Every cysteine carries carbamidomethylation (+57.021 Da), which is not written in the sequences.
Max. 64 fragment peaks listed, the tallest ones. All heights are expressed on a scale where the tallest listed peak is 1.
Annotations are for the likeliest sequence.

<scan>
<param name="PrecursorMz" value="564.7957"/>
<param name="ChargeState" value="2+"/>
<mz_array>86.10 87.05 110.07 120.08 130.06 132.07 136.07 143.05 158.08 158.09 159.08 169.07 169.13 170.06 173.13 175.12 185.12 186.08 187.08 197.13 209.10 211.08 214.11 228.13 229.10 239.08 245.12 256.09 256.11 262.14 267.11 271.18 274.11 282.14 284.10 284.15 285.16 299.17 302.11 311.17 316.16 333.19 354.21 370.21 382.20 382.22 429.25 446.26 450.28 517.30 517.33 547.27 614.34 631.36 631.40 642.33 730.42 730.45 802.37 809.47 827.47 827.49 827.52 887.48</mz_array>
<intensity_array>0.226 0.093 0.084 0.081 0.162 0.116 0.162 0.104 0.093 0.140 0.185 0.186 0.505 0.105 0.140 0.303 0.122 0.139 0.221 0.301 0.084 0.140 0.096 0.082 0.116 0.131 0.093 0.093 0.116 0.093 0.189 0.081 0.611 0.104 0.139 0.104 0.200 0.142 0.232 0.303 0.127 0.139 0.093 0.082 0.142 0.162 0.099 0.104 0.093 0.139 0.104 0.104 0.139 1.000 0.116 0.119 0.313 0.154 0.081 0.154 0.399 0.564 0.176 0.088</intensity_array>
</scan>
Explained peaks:
175.12  y1
262.14  y2
333.19  y3
446.26  y4
517.30  y5
631.36  y6
730.42  y7
827.47  y8
302.11  b2
158.09  y1-NH3
245.12  y2-NH3
316.16  y3-NH3
429.25  y4-NH3
809.47  y8-H2O
284.10  b2-H2O
274.11  a2
285.16  internal VNA
299.17  internal NAI
86.10  imm. L/I
Proposed sequence: DWPVNAIASR
Probability: 99%
Other contenders: nothing close
Modifications: none; Explained intensity: 41%; Cleavages seen: 8 of 9; Protein match: Catalase-peroxidase (katG, A6T9H9); Organism: Klebsiella pneumoniae; Neutral mass: 1127.577 Da

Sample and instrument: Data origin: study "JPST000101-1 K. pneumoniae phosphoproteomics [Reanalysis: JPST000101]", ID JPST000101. In terms of species, the sample is from Klebsiella pneumoniae. Enzymatic digestion was performed using trypsin. The instrument in this experiment was TripleTOF 5600.